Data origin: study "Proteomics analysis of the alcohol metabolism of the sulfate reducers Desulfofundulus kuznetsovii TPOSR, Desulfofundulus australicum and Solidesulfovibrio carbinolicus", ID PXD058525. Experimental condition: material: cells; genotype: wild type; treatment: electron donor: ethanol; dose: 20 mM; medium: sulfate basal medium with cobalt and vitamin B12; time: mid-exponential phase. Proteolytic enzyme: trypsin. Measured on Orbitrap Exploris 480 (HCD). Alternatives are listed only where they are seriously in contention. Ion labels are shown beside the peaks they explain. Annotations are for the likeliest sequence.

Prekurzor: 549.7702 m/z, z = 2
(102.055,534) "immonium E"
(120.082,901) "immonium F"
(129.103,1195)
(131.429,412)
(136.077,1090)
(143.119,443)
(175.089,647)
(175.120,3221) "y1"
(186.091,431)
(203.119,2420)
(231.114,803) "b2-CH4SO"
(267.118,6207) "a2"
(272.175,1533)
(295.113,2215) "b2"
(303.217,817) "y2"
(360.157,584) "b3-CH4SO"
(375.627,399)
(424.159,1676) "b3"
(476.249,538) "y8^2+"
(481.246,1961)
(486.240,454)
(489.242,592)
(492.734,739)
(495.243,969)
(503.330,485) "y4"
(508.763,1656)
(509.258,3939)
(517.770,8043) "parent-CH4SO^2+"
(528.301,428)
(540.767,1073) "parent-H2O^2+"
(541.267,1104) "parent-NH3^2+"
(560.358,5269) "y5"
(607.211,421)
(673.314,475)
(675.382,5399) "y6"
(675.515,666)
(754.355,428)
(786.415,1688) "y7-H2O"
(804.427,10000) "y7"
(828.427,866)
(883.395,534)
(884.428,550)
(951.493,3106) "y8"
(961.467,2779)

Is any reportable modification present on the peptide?
Yes, the peptide bears oxidation on M1.

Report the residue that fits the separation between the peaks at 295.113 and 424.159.
A difference of 129.046 is observed; it matches glutamate (E), residue mass 129.043.

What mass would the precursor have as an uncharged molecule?
1097.526 Da, found by subtracting 1.00728 from the m/z and multiplying the difference by 2.

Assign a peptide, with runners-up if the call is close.
- M(ox)FEDGSIKR, probability 99%

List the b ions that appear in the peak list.
b2 and b3.

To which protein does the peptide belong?
Small ribosomal subunit protein uS2 (rpsB, A0A4P6HGZ6, Solidesulfovibrio carbinolicus), residues 120 to 128.